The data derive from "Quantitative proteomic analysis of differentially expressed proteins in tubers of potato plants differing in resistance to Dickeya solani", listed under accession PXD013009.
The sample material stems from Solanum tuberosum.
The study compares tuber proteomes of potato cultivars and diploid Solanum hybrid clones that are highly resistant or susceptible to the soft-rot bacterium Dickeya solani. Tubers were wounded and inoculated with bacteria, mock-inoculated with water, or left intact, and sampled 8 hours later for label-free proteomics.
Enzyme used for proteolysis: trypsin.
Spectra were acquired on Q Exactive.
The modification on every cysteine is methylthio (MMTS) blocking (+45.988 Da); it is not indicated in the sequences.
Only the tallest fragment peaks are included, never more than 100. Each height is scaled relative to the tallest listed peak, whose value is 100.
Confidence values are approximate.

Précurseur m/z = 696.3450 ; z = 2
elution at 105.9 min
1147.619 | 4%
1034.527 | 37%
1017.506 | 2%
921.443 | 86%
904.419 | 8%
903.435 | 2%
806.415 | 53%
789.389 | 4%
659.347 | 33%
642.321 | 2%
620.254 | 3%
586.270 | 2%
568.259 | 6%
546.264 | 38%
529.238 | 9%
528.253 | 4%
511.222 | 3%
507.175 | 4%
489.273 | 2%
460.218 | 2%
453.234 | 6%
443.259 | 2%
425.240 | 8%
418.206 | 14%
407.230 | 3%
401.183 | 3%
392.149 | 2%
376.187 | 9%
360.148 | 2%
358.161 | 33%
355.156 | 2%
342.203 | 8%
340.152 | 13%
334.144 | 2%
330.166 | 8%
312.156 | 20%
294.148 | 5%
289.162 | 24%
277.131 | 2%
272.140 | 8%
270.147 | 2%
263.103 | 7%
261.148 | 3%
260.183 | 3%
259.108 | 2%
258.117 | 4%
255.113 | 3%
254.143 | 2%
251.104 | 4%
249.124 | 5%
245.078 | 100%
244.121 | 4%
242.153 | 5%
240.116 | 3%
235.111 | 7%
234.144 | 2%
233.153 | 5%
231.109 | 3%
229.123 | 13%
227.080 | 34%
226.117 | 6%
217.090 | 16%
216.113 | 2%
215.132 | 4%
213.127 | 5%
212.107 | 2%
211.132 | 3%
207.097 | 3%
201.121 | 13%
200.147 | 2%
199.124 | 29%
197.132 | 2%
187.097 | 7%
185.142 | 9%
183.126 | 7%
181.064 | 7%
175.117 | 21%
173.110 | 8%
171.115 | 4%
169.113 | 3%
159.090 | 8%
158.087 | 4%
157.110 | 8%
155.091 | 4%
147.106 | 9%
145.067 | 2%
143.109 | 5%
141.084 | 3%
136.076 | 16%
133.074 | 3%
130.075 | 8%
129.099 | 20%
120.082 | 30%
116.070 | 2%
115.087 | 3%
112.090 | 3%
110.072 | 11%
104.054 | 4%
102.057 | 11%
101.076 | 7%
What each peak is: y1 (175.117) | y2 (289.162) | y3 (418.206) | y4 (546.264) | y5 (659.347) | y6 (806.415) | y7 (921.443) | y8 (1034.527) | y9 (1147.619) | b2 (245.078) | b3 (358.161) | b5 (586.270) | y1-H2O (157.110) | y4-H2O (528.253) | y4-NH3 (529.238) | y5-NH3 (642.321) | y6-NH3 (789.389) | y7-H2O (903.435) | y7-NH3 (904.419) | y8-NH3 (1017.506) | b3-H2O (340.152) | b4-H2O (453.234) | b5-H2O (568.259) | a1 (102.057) | a3 (330.166) | int. DF (263.103) | int. DII (342.203) | int. IDF (376.187) | int. IIDF (489.273) | immonium F (120.082)
Proposed peptide: EDIIDFIQENR (secure)
Molecular formula: C60H94N16O22 | Calculated monoisotopic mass: 1390.6729 Da | Precursor mass error: +1.9 ppm | Matched intensity: 58% | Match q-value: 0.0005 | Precursor neutral mass: 1390.675 Da | Residues the ladder does not order: E1-D2